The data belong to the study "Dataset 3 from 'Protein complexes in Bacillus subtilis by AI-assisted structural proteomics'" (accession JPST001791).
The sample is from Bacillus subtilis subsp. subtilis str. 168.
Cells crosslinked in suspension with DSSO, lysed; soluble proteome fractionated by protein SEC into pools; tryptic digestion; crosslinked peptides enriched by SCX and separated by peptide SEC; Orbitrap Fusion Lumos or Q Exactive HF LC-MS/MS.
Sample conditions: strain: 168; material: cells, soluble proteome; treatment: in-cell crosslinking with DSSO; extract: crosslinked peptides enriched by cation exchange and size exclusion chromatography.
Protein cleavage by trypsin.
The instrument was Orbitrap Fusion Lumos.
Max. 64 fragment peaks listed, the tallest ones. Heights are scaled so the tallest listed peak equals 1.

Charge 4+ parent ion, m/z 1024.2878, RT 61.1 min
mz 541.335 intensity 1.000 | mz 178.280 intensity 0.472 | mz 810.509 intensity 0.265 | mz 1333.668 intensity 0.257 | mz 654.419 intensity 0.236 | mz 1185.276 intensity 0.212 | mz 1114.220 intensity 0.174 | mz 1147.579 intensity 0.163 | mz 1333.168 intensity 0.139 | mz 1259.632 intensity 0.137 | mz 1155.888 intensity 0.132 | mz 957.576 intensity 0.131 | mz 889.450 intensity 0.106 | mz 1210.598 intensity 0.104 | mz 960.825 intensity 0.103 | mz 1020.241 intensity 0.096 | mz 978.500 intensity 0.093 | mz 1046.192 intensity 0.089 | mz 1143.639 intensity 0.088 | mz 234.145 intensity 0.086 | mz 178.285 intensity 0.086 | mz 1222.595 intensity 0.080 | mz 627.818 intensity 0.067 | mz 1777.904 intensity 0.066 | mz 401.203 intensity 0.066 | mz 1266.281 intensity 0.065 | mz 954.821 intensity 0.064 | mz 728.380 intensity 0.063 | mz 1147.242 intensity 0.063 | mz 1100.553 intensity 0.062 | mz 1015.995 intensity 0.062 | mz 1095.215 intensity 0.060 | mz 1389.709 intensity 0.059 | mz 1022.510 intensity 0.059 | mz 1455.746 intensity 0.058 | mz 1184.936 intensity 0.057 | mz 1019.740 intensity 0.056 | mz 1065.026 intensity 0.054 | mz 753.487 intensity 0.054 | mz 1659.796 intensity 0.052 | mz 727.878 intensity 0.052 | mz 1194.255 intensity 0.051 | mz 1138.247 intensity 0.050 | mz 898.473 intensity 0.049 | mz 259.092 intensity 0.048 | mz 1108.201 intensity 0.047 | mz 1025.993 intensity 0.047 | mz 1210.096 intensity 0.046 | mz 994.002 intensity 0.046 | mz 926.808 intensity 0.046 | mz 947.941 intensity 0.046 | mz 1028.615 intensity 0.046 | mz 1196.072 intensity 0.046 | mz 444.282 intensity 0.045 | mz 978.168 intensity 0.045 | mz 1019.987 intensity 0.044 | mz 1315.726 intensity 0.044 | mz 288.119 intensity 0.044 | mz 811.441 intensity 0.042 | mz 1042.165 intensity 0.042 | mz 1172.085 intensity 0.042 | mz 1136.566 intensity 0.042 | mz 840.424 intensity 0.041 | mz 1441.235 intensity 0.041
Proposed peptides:
1) AAYPIHM[Oxidation]IDNIVTPSM[Oxidation]AGHPSAIVFLTADAFGVLPPISK [highly likely, 90%]
Calculated monoisotopic mass: 4093.1057 Da; Precursor error: +4.0 ppm; Matched intensity: 50%; Bond coverage: 15 of 38; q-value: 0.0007; Protein: Phosphoenolpyruvate carboxykinase (ATP) (pckA, A0A0D1L589); Residues: 320-358; Protein's organism: Bacillus subtilis; Precursor neutral mass: 4093.122 Da
Fragment ions:
234.145	y2
288.119	internal TAD
401.203	internal LTAD
444.282	y4
541.335	y5
654.419	y6
728.380	b13 2+
753.487	y7
810.509	y8
840.424	b24 3+
889.450	b25 3+
957.576	y9
960.825	b27 3+
1028.615	y10
1143.639	y11
1147.579	b33 3+
1185.276	b34 3+
1210.598	b23 2+
1315.726	y13
1333.668	b25 2+
1455.746	b13